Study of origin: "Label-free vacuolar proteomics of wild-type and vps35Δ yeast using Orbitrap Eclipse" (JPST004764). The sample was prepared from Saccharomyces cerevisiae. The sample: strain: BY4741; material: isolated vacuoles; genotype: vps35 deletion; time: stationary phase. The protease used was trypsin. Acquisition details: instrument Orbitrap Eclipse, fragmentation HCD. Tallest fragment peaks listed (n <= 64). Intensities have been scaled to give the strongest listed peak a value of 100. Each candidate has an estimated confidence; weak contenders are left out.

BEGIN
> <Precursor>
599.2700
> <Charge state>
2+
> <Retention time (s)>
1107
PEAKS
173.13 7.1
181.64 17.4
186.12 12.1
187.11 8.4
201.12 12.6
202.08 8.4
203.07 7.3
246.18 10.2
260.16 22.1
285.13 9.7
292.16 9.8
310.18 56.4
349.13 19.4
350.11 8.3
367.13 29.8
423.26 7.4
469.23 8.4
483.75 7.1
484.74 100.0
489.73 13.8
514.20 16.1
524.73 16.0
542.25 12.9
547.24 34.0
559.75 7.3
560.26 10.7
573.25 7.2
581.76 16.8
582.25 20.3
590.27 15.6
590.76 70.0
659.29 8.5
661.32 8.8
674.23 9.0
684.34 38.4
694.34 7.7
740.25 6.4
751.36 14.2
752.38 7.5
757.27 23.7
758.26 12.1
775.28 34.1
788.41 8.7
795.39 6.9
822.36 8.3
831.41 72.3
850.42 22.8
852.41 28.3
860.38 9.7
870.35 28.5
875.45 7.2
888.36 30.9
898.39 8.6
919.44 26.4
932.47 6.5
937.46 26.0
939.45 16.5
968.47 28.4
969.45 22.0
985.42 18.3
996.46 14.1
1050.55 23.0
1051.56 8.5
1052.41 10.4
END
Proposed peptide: NDHFC[+57.0215]TLYK - 0.99
Molecular formula: C53H76N14O16S; Calculated monoisotopic mass: 1196.5284 Da; Intensity explained: 52%; Bonds covered: 7 of 8; Protein's organism: Saccharomyces cerevisiae; Observed mass: 1196.525 Da; Order not shown by the fragments: Y8-K9
Labelled peaks: y7^2+ = 484.74 | y6 = 831.41 | precursor-NH3^2+ = 590.76 | y2 = 310.18 | y5 = 684.34 | b6 = 775.28 | b7 = 888.36 | b3 = 367.13 | b7-H2O = 870.35 | y7 = 968.47 | b6-H2O = 757.27 | b3-H2O = 349.13 | b4 = 514.20 | precursor-H2O^2+ = 590.27 | y8^2+ = 542.25 | y2-H2O = 292.16 | internal HF = 285.13 | b5 = 674.23 | a2 = 202.08 | b3-NH3 = 350.11 | y3 = 423.26